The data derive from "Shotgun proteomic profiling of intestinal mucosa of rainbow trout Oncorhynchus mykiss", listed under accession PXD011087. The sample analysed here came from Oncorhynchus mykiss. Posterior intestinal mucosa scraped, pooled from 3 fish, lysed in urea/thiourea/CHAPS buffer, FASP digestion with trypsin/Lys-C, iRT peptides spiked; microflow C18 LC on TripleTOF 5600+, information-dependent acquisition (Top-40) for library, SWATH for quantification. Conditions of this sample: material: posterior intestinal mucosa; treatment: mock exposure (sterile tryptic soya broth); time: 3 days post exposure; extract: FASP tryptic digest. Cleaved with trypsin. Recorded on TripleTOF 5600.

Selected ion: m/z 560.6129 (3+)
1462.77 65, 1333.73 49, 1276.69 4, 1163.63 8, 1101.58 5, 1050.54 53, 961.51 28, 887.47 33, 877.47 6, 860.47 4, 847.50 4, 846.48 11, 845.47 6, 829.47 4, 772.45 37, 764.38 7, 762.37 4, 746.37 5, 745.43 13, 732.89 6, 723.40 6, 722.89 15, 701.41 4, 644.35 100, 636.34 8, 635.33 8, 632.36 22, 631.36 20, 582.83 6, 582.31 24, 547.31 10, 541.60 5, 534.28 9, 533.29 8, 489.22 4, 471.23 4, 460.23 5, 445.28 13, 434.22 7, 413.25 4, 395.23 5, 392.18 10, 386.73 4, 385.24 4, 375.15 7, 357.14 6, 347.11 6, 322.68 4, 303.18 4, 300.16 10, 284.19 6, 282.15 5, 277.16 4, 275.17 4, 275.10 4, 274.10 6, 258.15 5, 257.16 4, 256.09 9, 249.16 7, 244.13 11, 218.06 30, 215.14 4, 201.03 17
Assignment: GC[Carbamidomethyl]EGLLYDKPLMQR
Match confidence: very strong
Molecular formula: C72H118N20O22S2 | Monoisotopic mass: 1678.8171 Da | Mass error: -0.1 ppm | Bond coverage: 11 of 13 | Precursor neutral mass: 1678.817 Da
Identified fragments: 218.06 b2, 282.15 int. EGL-H2O, 284.19 int. GLL, 300.16 int. EGL, 303.18 y2, 322.68 y5++, 386.73 y6++, 392.18 int. LYD, 434.22 y3, 541.60 y13+++, 582.31 y9++, 644.35 y5, 722.89 y12-H2O++, 772.45 y6, 887.47 y7, 1050.54 y8, 1163.63 y9, 1276.69 y10, 1333.73 y11, 1462.77 y12